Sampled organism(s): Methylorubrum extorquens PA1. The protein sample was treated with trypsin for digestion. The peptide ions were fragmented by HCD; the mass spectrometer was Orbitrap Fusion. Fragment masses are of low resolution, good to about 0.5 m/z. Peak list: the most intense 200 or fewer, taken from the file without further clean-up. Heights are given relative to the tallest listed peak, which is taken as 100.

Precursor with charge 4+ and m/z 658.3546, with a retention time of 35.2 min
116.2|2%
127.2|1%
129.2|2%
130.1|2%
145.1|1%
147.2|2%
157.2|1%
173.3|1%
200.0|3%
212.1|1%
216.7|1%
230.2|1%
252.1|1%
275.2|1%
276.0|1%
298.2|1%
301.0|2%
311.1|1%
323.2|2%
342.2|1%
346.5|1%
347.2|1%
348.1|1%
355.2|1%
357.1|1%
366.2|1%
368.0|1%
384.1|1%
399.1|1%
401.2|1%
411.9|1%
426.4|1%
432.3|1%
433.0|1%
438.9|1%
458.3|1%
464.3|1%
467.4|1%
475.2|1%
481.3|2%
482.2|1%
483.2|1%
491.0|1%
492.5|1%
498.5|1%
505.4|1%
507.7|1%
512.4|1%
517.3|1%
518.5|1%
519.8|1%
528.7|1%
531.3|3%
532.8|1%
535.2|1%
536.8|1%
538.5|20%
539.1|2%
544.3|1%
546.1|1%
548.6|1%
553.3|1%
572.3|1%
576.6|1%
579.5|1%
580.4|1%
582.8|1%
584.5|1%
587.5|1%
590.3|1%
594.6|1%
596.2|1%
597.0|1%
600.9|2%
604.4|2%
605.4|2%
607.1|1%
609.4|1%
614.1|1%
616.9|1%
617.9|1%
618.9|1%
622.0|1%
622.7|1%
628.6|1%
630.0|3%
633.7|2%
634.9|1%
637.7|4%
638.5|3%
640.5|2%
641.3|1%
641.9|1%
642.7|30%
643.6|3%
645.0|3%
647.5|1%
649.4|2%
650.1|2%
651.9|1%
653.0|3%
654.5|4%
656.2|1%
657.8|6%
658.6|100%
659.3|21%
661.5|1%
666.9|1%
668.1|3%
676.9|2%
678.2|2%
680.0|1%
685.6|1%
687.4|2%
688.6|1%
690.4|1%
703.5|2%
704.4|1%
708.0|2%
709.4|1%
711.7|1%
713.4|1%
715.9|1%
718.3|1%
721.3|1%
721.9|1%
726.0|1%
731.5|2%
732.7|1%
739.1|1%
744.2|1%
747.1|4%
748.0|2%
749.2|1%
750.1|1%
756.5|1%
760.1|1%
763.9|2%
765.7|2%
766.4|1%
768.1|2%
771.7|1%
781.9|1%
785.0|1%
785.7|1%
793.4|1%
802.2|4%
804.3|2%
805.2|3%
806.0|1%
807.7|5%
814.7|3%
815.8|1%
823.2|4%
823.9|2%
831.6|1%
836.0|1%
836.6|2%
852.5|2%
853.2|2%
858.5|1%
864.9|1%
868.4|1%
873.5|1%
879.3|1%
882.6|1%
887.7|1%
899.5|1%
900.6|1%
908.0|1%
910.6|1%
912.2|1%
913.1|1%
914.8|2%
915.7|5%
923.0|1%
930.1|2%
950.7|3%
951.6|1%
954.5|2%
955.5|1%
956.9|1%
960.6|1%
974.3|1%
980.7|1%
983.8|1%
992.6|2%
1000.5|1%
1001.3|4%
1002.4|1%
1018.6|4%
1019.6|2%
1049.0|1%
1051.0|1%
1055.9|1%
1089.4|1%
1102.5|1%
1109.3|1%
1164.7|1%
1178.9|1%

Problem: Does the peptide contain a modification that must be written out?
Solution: Reportable modification: yes; oxidation on M2.

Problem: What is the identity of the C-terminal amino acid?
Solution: Lysine (K)

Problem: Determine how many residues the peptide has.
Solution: Its length is 25 residues.

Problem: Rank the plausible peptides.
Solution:
- RM(ox)GAVVTATDVRPATKEQVESLGAK [near certain]

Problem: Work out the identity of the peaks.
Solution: 200.0 y2-H2O+, 475.2 y5+, 531.3 b5+, 538.5 y15+++, 802.2 b8+, 805.2 b23+++, 950.7 y18++, 1018.6 b10+, 1019.6 b10+ isotope

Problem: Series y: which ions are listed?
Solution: y5, y15 and y18.